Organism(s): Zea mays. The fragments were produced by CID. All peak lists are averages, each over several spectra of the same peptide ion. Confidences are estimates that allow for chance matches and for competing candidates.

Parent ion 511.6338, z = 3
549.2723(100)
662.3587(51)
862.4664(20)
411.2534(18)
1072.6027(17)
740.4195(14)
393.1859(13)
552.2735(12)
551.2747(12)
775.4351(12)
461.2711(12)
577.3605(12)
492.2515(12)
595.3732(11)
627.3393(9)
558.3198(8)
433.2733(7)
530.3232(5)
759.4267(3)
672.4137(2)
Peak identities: 393.1859 y3, 411.2534 int(PLSL), 433.2733 a4, 461.2711 b4, 492.2515 y4, 530.3232 a5, 549.2723 y5, 558.3198 b5, 662.3587 y6, 740.4195 b7-18, 775.4351 y7, 862.4664 y8, 1072.6027 y10
Leading candidate: IIAYPLSLIGVSMR - 0.99
PTMs: none
Chemical formula: C71H121N17O18S
Explained intensity: 82%
Bonds covered: 8 of 13
Stretches of unproven order: I1-Y4, S12-R14